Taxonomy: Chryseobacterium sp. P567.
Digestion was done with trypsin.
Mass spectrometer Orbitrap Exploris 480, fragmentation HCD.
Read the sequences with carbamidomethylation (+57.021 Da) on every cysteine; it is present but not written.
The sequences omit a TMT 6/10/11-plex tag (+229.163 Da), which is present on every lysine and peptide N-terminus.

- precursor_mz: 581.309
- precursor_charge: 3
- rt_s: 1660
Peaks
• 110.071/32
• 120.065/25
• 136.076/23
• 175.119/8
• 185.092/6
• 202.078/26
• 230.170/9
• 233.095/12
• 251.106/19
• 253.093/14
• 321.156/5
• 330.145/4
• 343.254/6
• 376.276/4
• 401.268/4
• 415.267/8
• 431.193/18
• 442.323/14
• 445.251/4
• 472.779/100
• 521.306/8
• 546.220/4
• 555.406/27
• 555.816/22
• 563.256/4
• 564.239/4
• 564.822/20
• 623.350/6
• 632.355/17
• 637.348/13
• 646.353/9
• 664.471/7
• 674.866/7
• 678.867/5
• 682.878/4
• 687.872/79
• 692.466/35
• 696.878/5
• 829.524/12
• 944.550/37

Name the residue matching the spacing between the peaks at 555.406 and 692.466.
The separation is 137.060, consistent with histidine (H) at residue mass 137.059.

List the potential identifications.
LVIHHDPSYTVMT
Est. probability: 99%

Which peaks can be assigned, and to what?
110.071 [immonium H], 120.065 [y1], 136.076 [immonium Y], 185.092 [internal PS], 230.170 [whole tag], 233.095 [y2-H2O], 251.106 [y2], 253.093 [internal HD], 343.254 [b1], 415.267 [b5(2+)], 442.323 [b2], 472.779 [b6(2+)], 521.306 [b7(2+)], 555.406 [b3], 555.816 [b8-H2O(2+)], 564.822 [b8(2+)], 637.348 [b9-H2O(2+)], 646.353 [b9(2+)], 664.471 [a4], 687.872 [b10-H2O(2+)], 692.466 [b4], 696.878 [b10(2+)], 829.524 [b5], 944.550 [b6]